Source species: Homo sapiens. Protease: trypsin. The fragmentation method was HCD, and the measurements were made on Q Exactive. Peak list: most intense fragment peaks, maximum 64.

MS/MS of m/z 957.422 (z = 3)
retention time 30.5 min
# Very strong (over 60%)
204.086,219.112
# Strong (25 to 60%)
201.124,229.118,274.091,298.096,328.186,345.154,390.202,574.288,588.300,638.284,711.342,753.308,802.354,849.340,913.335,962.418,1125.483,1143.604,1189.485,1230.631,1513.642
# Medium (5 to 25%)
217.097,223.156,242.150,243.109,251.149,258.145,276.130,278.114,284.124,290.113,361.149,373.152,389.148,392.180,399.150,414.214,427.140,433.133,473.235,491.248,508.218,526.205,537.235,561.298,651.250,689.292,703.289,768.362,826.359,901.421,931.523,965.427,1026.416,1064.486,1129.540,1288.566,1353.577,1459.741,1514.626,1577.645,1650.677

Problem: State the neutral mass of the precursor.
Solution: 2869.244 Da. Working: subtract the proton mass 1.00728 from the m/z, then multiply by 3.

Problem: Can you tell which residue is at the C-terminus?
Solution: K, lysine.

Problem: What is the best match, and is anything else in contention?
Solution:
* FAGNYDLVYLHC[Carbamidomethyl]EVYLC[Carbamidomethyl]DTM[Oxidation]NEK [99%]

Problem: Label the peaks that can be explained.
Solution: {"b2": 219.112, "AGN internal": 243.109, "y2-H2O": 258.145, "b3": 276.130, "DLV internal": 328.186, "b4-NH3": 373.152, "C[Carbamidomethyl]EV internal": 389.148, "y3": 390.202, "YDL internal": 392.180, "YLH internal": 414.214, "HC[Carbamidomethyl]E internal": 427.140, "y4-CH4SO": 473.235, "YDLV internal": 491.248, "HC[Carbamidomethyl]EV internal": 526.205, "y4": 537.235, "y5": 638.284, "b6-NH3": 651.250, "y6": 753.308, "y13-NH3++": 849.340, "y7": 913.335, "y8-CH4SO": 962.418, "y8": 1026.416, "y9-CH4SO": 1125.483, "y9": 1189.485, "y10": 1288.566, "b22-H2O++": 1353.577, "y12": 1577.645, "y13-CH4SO": 1650.677}